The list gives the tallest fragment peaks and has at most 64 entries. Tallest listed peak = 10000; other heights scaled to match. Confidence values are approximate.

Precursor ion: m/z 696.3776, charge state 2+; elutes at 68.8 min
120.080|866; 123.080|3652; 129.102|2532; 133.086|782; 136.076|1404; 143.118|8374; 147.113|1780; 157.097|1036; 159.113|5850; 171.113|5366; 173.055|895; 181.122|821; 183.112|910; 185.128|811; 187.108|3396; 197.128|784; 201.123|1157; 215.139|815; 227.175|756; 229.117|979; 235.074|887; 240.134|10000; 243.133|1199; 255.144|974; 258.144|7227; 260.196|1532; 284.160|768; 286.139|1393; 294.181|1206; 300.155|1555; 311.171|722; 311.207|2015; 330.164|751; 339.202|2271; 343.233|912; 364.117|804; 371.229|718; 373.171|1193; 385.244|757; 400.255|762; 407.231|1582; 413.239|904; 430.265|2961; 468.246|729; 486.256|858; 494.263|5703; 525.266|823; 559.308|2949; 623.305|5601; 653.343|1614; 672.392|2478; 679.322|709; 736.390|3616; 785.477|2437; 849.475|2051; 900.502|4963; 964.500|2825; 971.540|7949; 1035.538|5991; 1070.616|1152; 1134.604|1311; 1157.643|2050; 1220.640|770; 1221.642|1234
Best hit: GLSVADLIESM[Oxidation]LK
Assignment confidence: almost certain
Calculated monoisotopic mass: 1390.7378 Da; Explained intensity: 83%; Bond coverage: 11 of 12
Peak assignments:
120.080|866 ?; 123.080|3652 ?; 129.102|2532 y1-H2O; 133.086|782 ?; 136.076|1404 ?; 143.118|8374 a2; 147.113|1780 y1; 157.097|1036 ?; 159.113|5850 int(SV-CO); 171.113|5366 b2; 173.055|895 ?; 181.122|821 ?; 183.112|910 int(LS-H2O); 185.128|811 ?; 187.108|3396 int(SV); 197.128|784 ?; 201.123|1157 int(LS); 215.139|815 int(IE-CO); 227.175|756 int(LI); 229.117|979 int(DL); 235.074|887 int(SM[Oxidation]); 240.134|10000 b3-H2O; 243.133|1199 int(IE); 255.144|974 ?; 258.144|7227 b3; 260.196|1532 y2; 284.160|768 ?; 286.139|1393 int(VAD); 294.181|1206 ?; 300.155|1555 int(ADL); 311.171|722 ?; 311.207|2015 ?; 330.164|751 int(IES); 339.202|2271 b4-H2O; 343.233|912 y3-CH4SO; 364.117|804 int(ESM[Oxidation]); 371.229|718 int(LSVA); 373.171|1193 int(SVAD); 385.244|757 ?; 400.255|762 ?; 407.231|1582 y3; 413.239|904 int(ADLI); 430.265|2961 y4-CH4SO; 468.246|729 ?; 486.256|858 ?; 494.263|5703 y4; 525.266|823 b6-H2O; 559.308|2949 y5-CH4SO; 623.305|5601 y5; 653.343|1614 ?; 672.392|2478 y6-CH4SO; 679.322|709 ?; 736.390|3616 y6; 785.477|2437 y7-CH4SO; 849.475|2051 y7; 900.502|4963 y8-CH4SO; 964.500|2825 y8; 971.540|7949 y9-CH4SO; 1035.538|5991 y9; 1070.616|1152 ?; 1134.604|1311 y10; 1157.643|2050 y11-CH4SO; 1220.640|770 ?; 1221.642|1234 y11

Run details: The analysed material came from Homo sapiens. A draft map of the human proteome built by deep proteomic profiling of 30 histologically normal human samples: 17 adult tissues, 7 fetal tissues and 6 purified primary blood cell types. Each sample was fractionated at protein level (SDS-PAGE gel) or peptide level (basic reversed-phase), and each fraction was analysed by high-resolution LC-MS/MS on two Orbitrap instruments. The sample: clinical group: histologically normal; time: adult; material: monocytes; extract: basic reversed-phase peptide fractionation; method: basic reversed-phase fractionation, LTQ Orbitrap Elite; fraction: 16. Peptides were fragmented with HCD.